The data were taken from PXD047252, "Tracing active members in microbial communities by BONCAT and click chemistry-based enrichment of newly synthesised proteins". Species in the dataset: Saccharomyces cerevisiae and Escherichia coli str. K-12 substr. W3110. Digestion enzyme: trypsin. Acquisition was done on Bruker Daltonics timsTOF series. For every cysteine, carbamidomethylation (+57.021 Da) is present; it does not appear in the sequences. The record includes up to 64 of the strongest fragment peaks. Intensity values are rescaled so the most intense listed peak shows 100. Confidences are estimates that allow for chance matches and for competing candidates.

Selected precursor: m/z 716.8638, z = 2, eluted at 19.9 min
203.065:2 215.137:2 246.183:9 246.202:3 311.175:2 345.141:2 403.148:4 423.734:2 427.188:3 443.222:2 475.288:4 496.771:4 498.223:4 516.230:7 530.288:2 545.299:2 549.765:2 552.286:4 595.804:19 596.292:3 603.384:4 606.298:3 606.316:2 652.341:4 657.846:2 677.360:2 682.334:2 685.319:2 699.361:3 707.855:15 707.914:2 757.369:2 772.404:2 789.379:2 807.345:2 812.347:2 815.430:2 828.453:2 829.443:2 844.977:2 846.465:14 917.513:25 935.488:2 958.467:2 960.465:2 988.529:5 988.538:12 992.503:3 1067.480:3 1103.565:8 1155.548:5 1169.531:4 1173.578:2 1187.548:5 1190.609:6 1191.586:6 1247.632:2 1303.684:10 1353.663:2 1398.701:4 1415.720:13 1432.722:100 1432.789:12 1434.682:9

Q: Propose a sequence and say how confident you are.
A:
1) ELSDAAENKGTAVK - very strong, 99%

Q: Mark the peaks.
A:
SD internal: 203.065
a2: 215.137
y2: 246.183
SDAA internal: 345.141
y8++: 423.734
b4-H2O: 427.188
AENK internal: 443.222
y5: 475.288
b5-H2O: 498.223
b5: 516.230
b11-H2O++: 549.765
y11++: 552.286
y12++: 595.804
y6: 603.384
y13++: 652.341
precursor-H2O++: 707.855
b8-H2O: 812.347
y8-H2O: 828.453
y8-NH3: 829.443
y8: 846.465
y9: 917.513
y10: 988.538
y11: 1103.565
b12-H2O: 1169.531
y12-NH3: 1173.578
b12: 1187.548
y12: 1190.609
y13: 1303.684
precursor: 1432.722

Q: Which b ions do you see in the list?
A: b5 and b12.